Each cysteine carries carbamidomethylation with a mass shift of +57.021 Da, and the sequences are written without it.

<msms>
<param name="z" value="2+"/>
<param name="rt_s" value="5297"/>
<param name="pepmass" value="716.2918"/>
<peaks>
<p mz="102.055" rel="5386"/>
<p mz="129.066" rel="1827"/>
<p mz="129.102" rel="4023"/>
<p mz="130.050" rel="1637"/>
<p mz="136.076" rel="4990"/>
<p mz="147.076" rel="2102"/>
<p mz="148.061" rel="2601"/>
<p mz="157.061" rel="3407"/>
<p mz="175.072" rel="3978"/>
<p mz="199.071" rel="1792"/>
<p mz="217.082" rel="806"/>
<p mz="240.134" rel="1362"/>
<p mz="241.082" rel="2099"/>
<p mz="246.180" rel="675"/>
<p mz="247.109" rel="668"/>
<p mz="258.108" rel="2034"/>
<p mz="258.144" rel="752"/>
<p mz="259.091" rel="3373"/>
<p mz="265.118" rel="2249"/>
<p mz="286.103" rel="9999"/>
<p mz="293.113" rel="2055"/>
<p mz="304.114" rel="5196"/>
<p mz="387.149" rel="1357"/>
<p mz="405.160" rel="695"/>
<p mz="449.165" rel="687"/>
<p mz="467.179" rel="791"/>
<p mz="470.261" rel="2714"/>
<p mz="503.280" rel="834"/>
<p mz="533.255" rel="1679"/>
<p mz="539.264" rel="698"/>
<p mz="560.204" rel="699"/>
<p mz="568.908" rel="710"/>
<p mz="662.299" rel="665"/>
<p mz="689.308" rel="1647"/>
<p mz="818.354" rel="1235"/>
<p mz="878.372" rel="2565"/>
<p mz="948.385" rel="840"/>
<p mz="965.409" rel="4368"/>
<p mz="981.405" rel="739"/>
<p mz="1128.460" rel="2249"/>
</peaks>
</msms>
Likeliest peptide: SSEYSSEEKQEE, high
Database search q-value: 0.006; Protein: Acyl-[acyl-carrier-protein]--UDP-N-acetylglucosamine O-acyltransferase (lpxA, O25927); Protein positions: 259-270; Protein's organism: Helicobacter pylori; Order taken from the database: S6-E7, Q10-E11
Peak assignments:
  102.055 Imm-E
  130.050 y1-H2O
  136.076 Imm-Y
  147.076 a2
  148.061 y1
  157.061 b2-H2O
  175.072 b2
  199.071 int SE-H2O
  217.082 int SE
  240.134 int EK-H2O
  258.108 int QE
  258.144 int EK
  259.091 y2-H2O
  265.118 int EY-CO
  286.103 b3-H2O
  293.113 int EY
  304.114 b3
  387.149 y3-H2O
  405.160 y3
  449.165 b4-H2O
  467.179 b4
  533.255 y4
  662.299 y5
  878.372 y7
  948.385 y8-NH3
  965.409 y8
  1128.460 y9

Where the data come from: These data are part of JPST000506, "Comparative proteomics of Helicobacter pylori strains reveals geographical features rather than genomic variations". Protein digestion was performed with trypsin.